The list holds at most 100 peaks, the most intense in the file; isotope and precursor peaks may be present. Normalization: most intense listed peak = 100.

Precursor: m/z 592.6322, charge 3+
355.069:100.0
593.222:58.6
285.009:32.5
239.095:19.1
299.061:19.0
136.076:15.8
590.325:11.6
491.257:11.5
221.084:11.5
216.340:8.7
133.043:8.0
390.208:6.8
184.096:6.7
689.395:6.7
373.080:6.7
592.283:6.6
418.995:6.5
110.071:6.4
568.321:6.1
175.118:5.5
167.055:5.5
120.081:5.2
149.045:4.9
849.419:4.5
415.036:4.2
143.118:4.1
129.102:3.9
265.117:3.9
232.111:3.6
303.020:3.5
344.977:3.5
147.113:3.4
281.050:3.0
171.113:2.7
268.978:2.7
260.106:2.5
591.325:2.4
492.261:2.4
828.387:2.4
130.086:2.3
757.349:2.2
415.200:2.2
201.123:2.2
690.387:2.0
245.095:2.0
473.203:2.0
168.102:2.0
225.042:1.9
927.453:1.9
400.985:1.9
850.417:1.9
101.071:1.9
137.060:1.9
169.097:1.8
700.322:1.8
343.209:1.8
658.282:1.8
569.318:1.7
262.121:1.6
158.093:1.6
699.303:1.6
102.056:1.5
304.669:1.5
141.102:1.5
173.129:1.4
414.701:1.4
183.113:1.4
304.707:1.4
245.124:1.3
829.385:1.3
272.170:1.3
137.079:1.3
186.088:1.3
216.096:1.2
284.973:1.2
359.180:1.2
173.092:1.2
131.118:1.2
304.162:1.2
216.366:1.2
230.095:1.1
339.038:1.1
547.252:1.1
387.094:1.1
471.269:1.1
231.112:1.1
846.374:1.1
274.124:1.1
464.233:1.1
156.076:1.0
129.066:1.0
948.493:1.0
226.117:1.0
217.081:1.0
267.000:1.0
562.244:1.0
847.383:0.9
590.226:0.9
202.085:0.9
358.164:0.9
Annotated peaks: Q immonium = 101.071; C(cam) immonium = 133.043; a2 = 143.118; y1-17 = 158.093; b2 = 171.113; y1 = 175.118; y2-17 = 245.124; y4 = 390.208; b7^2+ = 414.701; b4 = 415.200; b8^2+ = 464.233; y5 = 491.257; y5 isotope = 492.261; y6 = 590.325; y6 isotope = 591.325; y7 = 689.395; b6 = 700.322; b7 = 828.387; b7 isotope = 829.385; y8 = 849.419; y8 isotope = 850.417; b8 = 927.453; y9 = 948.493
Putative peptide: VAPM[Oxidation]K[Succinyl]GQVC[Carbamidomethyl]VVTGASR [99%]
PTMs: oxidation on M4, succinylation on K5 and carbamidomethylation on C9
Theoretical neutral mass: 1774.8706 Da
Intensity explained: 17%
Protein match: Dehydrogenase/reductase SDR family member 1 (Dhrs1, Q99L04)
Protein positions: 2-17
Order taken from the database: V1-A2, P3-M4, K5-G6, G13-S15

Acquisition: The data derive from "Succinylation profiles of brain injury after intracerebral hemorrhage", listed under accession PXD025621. The sample material stems from Mus musculus. The sample: strain: C57BL/6; material: brain tissue; treatment: sham (saline injection); time: 3 days after surgery; extract: succinyllysine-enriched peptides. Proteins were digested with trypsin. Instrument = Q Exactive HF; fragmentation = HCD.